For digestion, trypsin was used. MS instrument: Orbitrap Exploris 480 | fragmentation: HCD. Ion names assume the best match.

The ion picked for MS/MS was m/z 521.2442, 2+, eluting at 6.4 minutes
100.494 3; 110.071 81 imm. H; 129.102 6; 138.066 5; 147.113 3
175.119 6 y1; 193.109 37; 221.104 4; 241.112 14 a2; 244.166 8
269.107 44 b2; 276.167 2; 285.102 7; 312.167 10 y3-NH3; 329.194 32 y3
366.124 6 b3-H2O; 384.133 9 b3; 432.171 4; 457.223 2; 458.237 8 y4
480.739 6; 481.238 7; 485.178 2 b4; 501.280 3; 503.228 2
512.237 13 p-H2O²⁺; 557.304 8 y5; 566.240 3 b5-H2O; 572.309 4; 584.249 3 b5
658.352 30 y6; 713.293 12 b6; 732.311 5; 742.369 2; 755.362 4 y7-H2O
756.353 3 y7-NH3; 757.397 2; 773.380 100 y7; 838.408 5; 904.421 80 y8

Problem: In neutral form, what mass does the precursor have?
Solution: With 1.00728 as the proton mass, (m/z − 1.00728) × 2 = 1040.474 Da.

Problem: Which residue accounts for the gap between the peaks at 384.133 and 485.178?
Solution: The residue matching the gap of 101.045 is threonine (T), residue mass 101.048.

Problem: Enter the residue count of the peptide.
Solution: Length: 9 residues.

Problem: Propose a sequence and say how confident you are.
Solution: HMDTVEPGR - 0.99

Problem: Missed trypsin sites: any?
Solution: Count: 0.

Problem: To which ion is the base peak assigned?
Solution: m/z 773.380: y7, the last 7 residues (DTVEPGR), charge 1+.